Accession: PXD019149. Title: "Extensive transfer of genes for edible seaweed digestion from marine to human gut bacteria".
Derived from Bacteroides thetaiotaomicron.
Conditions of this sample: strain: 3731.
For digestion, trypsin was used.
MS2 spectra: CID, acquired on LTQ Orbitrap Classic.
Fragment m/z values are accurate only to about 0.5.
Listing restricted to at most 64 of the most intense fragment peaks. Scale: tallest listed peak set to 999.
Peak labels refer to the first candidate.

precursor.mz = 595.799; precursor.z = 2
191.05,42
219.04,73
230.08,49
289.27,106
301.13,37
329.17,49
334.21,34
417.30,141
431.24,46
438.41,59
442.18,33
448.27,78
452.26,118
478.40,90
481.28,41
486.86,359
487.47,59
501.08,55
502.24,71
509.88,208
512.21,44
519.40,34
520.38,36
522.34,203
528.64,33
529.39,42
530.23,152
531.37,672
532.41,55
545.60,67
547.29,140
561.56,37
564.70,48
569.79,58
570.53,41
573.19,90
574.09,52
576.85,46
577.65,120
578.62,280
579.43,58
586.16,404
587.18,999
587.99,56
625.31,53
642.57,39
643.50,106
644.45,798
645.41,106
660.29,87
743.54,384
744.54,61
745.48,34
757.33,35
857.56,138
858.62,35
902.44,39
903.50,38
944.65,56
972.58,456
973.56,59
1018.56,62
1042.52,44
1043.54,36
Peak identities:
y3+ +NKR: 417.30
y4+ +N: 531.37
y6+ +LV: 743.54
y7+ +N: 857.56
y8+ +D: 972.58
y8++: 486.86
y9++ +S: 530.23
b2+ +MS: 219.04
b3+ +D: 334.21
b4+ +N: 448.27
b6+ +LV: 660.29
y9-NH3+: 1042.52
b4-NH3+: 431.24
b7-NH3+: 757.33
a2+: 191.05
parent-H2O++: 587.18
y4+ iso1: 532.41
y6+ iso1: 744.54
y7+ iso1: 858.62
y8+ iso1: 973.56
y9-NH3+ iso1: 1043.54
Top hit: MSDNLVNNKR (likely); MSDNVLNNKR (long shot)
Precursor neutral mass: 1189.583 Da